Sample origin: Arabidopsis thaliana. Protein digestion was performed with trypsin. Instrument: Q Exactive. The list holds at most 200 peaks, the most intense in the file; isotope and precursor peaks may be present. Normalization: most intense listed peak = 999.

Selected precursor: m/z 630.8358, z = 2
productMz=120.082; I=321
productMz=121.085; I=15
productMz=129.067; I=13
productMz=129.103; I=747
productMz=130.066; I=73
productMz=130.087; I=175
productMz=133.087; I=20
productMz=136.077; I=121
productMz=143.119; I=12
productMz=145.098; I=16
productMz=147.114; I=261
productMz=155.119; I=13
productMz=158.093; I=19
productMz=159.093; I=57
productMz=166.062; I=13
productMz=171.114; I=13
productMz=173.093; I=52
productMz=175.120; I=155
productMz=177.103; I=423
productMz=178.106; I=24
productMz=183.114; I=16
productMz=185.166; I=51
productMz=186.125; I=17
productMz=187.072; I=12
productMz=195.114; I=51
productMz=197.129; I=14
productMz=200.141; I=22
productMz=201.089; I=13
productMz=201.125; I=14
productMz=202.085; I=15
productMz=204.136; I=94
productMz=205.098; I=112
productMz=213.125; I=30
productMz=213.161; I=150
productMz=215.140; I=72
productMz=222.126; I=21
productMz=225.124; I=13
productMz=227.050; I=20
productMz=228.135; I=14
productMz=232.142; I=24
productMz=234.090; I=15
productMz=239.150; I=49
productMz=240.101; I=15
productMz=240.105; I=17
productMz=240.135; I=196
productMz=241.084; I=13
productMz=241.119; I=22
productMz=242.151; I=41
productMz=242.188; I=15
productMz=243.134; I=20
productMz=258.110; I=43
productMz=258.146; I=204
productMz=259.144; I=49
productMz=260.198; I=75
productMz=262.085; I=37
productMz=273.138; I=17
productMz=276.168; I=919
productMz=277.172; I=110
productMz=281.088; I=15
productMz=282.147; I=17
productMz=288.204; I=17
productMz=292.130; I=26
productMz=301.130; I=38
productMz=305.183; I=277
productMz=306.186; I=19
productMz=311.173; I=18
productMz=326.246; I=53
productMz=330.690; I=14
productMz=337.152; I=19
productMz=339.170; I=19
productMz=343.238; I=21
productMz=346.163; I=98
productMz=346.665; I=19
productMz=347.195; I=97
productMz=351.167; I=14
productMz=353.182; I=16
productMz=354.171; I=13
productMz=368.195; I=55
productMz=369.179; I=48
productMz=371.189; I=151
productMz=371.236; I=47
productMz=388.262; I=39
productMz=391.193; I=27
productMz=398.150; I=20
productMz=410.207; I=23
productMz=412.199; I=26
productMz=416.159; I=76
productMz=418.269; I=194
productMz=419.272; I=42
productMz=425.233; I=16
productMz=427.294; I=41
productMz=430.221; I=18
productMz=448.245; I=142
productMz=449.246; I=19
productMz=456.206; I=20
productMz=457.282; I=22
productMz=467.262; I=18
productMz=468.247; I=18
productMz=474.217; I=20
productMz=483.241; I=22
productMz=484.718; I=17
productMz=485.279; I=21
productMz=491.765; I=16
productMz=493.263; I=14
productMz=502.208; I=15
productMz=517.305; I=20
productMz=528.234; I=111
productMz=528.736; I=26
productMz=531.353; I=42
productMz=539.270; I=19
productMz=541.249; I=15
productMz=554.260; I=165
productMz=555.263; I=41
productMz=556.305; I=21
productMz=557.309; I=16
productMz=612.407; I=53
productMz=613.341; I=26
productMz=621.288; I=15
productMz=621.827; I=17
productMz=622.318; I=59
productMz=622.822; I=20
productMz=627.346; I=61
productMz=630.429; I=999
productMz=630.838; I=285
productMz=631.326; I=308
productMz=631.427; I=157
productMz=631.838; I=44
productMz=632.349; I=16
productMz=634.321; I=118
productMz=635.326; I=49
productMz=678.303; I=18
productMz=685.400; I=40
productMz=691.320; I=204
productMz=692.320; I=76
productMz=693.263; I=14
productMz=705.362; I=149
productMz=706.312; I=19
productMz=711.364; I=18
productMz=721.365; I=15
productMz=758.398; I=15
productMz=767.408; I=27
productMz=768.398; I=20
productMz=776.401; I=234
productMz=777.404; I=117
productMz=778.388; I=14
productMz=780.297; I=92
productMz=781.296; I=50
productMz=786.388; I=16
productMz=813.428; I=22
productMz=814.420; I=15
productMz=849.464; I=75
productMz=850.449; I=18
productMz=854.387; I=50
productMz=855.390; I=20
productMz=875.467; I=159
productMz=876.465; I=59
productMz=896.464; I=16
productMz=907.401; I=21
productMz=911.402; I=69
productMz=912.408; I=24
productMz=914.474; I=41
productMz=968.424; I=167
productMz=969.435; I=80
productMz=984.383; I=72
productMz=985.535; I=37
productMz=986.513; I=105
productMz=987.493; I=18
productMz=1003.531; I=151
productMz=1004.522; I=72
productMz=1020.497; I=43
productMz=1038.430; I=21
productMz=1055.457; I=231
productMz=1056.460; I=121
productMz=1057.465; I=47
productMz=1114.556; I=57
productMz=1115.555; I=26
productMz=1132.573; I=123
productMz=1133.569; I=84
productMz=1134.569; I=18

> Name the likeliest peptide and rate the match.
* KEQVAAWTAEK	99%

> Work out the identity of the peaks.
147.11 y1, 347.20 y3, 448.25 y4, 634.32 y5, 705.36 y6, 353.18 y6^2+, 776.40 y7, 875.47 y8, 1003.53 y9, 1132.57 y10, 258.15 b2, 485.28 b4, 556.31 b5, 627.35 b6, 813.43 b7, 914.47 b8, 985.54 b9, 493.26 b9^2+, 1114.56 b10, 129.10 y1-H2O, 130.09 y1-NH3, 758.40 y7-H2O, 986.51 y9-NH3, 240.14 b2-H2O, 241.12 b2-NH3, 368.20 b3-H2O, 369.18 b3-NH3, 467.26 b4-H2O, 468.25 b4-NH3, 896.46 b8-H2O, 457.28 a4, 621.83 precursor-H2O^2+, 622.32 precursor-NH3^2+, 630.84 precursor^2+, 242.15 VAA internal, 159.09 immonium W, 449.25 y4 isotope, 622.82 precursor-NH3^2+ isotope, 635.33 y5 isotope, 777.40 y7 isotope, 876.47 y8 isotope, 1115.56 b10 isotope, 1133.57 y10 isotope, 1134.57 y10 2nd isotope

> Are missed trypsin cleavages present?
After K1; 1 in total.

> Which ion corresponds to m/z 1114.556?
m/z 1114.556 is identified as b10, representing the first 10 residues (KEQVAAWTAE), charge 1+.